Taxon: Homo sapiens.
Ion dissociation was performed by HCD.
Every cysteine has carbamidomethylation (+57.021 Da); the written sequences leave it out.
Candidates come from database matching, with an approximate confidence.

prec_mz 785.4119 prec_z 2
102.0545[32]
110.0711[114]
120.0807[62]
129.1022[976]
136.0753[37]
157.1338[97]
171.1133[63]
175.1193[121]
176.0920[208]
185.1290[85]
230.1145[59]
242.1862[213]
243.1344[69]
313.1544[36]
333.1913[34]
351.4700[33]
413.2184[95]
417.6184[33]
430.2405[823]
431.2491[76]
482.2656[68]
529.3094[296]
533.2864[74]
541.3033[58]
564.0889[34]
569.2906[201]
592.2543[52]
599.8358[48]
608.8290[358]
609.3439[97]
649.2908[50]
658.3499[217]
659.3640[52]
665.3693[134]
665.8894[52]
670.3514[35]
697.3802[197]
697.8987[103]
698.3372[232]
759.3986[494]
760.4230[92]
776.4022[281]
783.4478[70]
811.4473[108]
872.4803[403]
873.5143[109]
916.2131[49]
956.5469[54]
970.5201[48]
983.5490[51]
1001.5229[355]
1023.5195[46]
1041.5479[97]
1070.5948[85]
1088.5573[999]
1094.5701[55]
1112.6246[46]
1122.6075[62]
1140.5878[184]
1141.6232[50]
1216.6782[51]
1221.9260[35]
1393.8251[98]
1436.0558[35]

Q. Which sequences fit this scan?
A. (pyro)-QELKSELTEVPASR
Probability: 0.99
Competing matches: none close

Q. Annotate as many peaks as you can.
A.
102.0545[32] imm E
110.0711[114] ?
120.0807[62] ?
129.1022[976] ?
136.0753[37] ?
157.1338[97] ?
171.1133[63] ?
175.1193[121] y1
176.0920[208] ?
185.1290[85] ?
230.1145[59] ?
242.1862[213] LK internal
243.1344[69] EL internal
313.1544[36] ?
333.1913[34] y3
351.4700[33] ?
413.2184[95] y4-NH3
417.6184[33] ?
430.2405[823] y4
431.2491[76] ?
482.2656[68] b4
529.3094[296] y5
533.2864[74] ?
541.3033[58] ?
564.0889[34] ?
569.2906[201] b5
592.2543[52] ?
599.8358[48] y11-H2O^2
608.8290[358] y11^2
609.3439[97] ?
649.2908[50] ?
658.3499[217] y6
659.3640[52] ?
665.3693[134] y12^2
665.8894[52] ?
670.3514[35] ?
697.3802[197] ?
697.8987[103] ?
698.3372[232] b6
759.3986[494] y7
760.4230[92] ?
776.4022[281] prec-H2O^2
783.4478[70] ?
811.4473[108] ?
872.4803[403] y8
873.5143[109] ?
916.2131[49] ?
956.5469[54] ?
970.5201[48] ?
983.5490[51] ?
1001.5229[355] y9
1023.5195[46] ?
1041.5479[97] ?
1070.5948[85] ?
1088.5573[999] y10
1094.5701[55] ?
1112.6246[46] ?
1122.6075[62] ?
1140.5878[184] b10
1141.6232[50] ?
1216.6782[51] ?
1221.9260[35] ?
1393.8251[98] ?
1436.0558[35] ?

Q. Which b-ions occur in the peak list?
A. b4, b5, b6 and b10.

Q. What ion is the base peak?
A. m/z 1088.5573 is identified as y10, representing the last 10 residues (SELTEVPASR), charge 1+.

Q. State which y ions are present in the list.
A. y1, y3, y4, y5, y6, y7, y8, y9, y10, y11 and y12.